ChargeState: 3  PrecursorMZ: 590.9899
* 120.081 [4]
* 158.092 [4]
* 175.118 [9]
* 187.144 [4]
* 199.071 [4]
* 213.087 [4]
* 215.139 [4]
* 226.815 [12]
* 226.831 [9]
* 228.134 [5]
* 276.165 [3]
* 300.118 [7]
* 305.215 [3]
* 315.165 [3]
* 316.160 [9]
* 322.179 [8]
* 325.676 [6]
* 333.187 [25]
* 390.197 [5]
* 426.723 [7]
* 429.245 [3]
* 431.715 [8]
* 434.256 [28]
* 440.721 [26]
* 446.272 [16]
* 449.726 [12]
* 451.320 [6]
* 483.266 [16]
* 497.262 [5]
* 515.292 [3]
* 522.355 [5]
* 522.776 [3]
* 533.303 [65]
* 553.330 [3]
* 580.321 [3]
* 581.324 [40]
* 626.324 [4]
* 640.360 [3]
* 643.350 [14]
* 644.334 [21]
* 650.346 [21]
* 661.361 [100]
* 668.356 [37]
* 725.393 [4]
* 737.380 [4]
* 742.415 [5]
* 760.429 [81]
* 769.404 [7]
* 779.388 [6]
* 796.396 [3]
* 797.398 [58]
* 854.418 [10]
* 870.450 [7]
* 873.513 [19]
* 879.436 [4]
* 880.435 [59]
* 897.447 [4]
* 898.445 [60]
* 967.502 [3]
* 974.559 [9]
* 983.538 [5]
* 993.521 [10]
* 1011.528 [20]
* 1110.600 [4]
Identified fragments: 175.118 (y1 +R), 276.165 (y2 +T), 333.187 (y3 +G), 446.272 (y4 +L), 533.303 (y5 +S), 661.361 (y6 +Q), 760.429 (y7 +V), 873.513 (y8 +L), 974.559 (y9 +T), 434.256 (b1 +(+304.21)-E), 581.324 (b2 +F), 668.356 (b3 +S), 797.398 (b4 +E), 898.445 (b5 +T), 1011.528 (b6 +L), 1110.600 (b7 +V), 158.092 (y1-17), 316.160 (y3-17), 429.245 (y4-17), 515.292 (y5-18), 643.350 (y6-18), 644.334 (y6-17), 322.179 (y6-18^2+), 742.415 (y7-18), 650.346 (b3-18), 779.388 (b4-18), 880.435 (b5-18), 993.521 (b6-18), 553.330 (a2), 640.360 (a3), 769.404 (a4), 870.450 (a5), 983.538 (a6), 187.144 (TL-28 internal), 215.139 (TL internal), 228.134 (VQ internal), 315.165 (VQS internal), 120.081 (F immonium), 305.215 (intact tag)
Proposed peptides:
1. (+304.21)-EFSETLVQSLGTR	confident, 99%
PTMs: a TMTpro tag on the N-terminus
Formula: C71[13C]7H128N18[15N]2O26
Theoretical neutral mass: 1769.9484 Da
Error: -0.3 ppm
Bond coverage: 12 of 12
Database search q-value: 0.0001
Protein's organism: Bdellovibrio bacteriovorus
Observed mass: 1769.948 Da
Order not fixed by the main ion series: none

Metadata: The sample derives from Bdellovibrio bacteriovorus HD100. Peptides were produced with trypsin as the protease. Tandem mass spectra were obtained on Orbitrap Fusion Lumos.